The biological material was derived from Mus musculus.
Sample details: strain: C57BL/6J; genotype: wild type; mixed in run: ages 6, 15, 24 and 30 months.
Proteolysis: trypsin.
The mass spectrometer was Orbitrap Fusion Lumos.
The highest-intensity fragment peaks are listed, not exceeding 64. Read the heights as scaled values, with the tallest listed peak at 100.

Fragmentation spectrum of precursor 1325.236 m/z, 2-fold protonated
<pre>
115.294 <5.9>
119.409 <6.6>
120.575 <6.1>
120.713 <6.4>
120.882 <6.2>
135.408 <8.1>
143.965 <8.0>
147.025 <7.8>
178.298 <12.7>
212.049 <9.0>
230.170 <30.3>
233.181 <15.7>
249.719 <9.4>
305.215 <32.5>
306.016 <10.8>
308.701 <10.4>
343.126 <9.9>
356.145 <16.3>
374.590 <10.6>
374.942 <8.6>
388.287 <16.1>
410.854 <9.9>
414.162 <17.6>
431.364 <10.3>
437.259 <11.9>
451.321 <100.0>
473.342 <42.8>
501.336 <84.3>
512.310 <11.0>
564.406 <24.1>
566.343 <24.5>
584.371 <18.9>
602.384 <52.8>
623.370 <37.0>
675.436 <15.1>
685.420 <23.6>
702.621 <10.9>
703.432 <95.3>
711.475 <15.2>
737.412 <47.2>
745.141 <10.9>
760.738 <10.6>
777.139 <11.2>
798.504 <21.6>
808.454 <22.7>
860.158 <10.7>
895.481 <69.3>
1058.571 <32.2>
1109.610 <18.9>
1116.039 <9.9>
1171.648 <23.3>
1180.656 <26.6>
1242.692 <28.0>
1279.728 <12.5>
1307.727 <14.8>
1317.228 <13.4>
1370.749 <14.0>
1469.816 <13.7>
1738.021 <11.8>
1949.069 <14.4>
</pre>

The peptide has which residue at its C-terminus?
Lysine [K].

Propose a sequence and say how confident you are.
  [+304.2071]-PVTTPEEIAQVATISANGDK[+304.2071] (prob. 0.99)

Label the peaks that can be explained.
305.215 = intact tag, 356.145 = int PEE, 451.321 = y1, 473.342 = a2, 501.336 = b2, 566.343 = y2, 584.371 = b3-H2O, 602.384 = b3, 623.370 = y3, 675.436 = a4, 685.420 = b4-H2O, 703.432 = b4, 737.412 = y4, 808.454 = y5, 895.481 = y6, 1058.571 = b7, 1109.610 = y8, 1171.648 = b8, 1180.656 = y9, 1242.692 = b9, 1279.728 = y10, 1370.749 = b10, 1469.816 = b11